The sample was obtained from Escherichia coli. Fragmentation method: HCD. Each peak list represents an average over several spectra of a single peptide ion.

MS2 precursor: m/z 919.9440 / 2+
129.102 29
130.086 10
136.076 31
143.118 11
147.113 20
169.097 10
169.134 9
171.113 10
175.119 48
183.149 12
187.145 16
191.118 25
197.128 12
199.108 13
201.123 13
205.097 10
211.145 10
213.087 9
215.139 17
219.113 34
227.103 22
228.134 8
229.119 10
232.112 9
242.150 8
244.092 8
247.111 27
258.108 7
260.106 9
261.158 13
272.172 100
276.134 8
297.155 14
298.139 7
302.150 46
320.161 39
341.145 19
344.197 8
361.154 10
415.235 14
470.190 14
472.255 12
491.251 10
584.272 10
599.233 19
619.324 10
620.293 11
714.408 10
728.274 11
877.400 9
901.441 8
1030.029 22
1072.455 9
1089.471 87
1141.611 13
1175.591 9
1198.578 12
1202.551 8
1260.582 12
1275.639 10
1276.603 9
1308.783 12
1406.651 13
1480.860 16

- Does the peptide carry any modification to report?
  The answer is no.

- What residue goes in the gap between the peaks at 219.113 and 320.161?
  The gap equals 101.048 and corresponds to threonine (T), which has a residue mass of 101.048.

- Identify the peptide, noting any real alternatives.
  1. AFTLFGIPDQEEETNK (99%)

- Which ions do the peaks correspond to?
  147.113 → y1
261.158 → y2
491.251 → y4
620.293 → y5
877.400 → y7
1089.471 → y9
1202.551 → y10
1406.651 → y12
219.113 → b2
320.161 → b3
129.102 → y1-H2O
130.086 → y1-NH3
344.197 → y3-H2O
1072.455 → y9-NH3
302.150 → b3-H2O
415.235 → b4-H2O
619.324 → b6-H2O
191.118 → a2
341.145 → PDQ internal
470.190 → PDQE internal
599.233 → PDQEE internal
728.274 → PDQEEE internal

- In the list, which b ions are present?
  b2 and b3.

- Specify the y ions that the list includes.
  y1, y2, y4, y5, y7, y9, y10 and y12.

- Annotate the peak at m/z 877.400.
  mz=877.400; ion=y7; description=the last 7 residues (QEEETNK), charge 1+

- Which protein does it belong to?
  Cytochrome bd-I ubiquinol oxidase subunit 1 (cydA, P0ABJ9), residues 268 to 283.